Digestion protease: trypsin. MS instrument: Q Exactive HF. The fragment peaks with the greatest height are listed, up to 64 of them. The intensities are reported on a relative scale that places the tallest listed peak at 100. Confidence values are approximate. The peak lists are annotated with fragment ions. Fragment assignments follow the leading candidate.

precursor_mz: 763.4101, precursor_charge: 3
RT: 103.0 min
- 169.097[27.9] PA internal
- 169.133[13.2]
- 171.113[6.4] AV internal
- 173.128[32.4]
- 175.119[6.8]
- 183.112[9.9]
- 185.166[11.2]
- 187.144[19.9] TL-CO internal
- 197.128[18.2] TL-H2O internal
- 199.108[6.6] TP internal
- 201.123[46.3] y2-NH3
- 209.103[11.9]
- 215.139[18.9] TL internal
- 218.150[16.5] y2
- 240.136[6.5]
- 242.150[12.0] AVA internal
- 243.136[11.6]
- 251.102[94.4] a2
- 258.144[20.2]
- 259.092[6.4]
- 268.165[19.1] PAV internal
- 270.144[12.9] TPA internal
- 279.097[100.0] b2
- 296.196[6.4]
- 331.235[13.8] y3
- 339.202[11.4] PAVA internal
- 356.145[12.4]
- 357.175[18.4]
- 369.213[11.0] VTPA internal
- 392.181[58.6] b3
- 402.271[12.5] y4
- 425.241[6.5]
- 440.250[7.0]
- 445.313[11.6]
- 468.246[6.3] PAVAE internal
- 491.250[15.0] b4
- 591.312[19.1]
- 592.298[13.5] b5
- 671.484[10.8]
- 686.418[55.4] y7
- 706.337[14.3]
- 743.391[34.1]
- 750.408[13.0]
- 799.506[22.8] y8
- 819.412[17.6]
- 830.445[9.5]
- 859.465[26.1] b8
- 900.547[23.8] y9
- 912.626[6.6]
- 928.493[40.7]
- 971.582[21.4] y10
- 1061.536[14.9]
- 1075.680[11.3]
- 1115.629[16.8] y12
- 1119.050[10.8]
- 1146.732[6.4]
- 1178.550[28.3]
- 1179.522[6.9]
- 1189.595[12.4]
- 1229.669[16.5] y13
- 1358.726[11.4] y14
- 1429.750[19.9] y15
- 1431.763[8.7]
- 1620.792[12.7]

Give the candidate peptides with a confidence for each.
* DYIVTPAVAENGSATLGNLALAK - almost certain

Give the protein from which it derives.
Fructokinase (scrK, Q07211), residues 266 to 288.

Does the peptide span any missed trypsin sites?
No, none.

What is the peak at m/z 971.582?
That's y10 at m/z 971.582, in other words the last 10 residues (ATLGNLALAK), charge 1+.